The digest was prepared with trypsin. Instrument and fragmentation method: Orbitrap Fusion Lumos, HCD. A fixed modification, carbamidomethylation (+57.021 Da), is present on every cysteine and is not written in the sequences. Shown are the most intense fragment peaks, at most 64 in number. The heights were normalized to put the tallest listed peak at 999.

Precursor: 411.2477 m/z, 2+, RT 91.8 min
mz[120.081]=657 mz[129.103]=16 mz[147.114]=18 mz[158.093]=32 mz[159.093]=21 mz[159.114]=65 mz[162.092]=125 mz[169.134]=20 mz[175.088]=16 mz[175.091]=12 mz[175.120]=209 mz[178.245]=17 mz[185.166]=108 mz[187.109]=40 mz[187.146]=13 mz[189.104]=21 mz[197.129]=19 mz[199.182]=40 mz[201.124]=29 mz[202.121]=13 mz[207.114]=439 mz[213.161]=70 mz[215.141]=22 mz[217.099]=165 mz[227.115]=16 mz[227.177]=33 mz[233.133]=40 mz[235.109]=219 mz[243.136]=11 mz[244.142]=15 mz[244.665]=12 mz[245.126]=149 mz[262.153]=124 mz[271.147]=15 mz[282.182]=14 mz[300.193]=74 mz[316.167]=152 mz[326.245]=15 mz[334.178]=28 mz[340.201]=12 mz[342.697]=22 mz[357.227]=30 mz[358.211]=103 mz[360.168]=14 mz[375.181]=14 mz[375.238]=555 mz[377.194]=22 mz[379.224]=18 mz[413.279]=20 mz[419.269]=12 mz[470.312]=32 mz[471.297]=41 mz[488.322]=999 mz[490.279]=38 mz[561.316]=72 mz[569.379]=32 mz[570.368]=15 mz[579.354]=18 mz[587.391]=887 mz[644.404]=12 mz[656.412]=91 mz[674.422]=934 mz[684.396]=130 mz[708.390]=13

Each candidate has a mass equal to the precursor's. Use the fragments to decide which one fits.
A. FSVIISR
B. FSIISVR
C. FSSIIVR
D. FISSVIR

Choice A, FSVIISR.

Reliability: confident, 99%
Peak identities:
m/z 488.322: y4
m/z 674.422: y6
m/z 587.391: y5
m/z 120.081: imm. F
m/z 375.238: y3
m/z 207.114: a2
m/z 235.109: b2
m/z 175.120: y1
m/z 217.099: b2-H2O
m/z 316.167: b3-H2O
m/z 245.126: y2-NH3
m/z 262.153: y2
m/z 185.166: internal-VI-CO
m/z 358.211: y3-NH3
m/z 656.412: y6-H2O
m/z 300.193: internal-SVI
m/z 213.161: internal-VI
m/z 159.114: internal-SV-CO
m/z 471.297: y4-NH3
m/z 199.182: internal-II-CO
m/z 187.109: internal-SV
m/z 227.177: internal-II
m/z 470.312: y4-H2O
m/z 158.093: y1-NH3
m/z 569.379: y5-H2O
m/z 357.227: y3-H2O
m/z 201.124: internal-IS
m/z 334.178: b3
m/z 413.279: internal-SVII
m/z 244.142: y2-H2O
m/z 570.368: y5-NH3
m/z 326.245: internal-VII
m/z 282.182: internal-SVI-H2O
m/z 244.665: y4 2+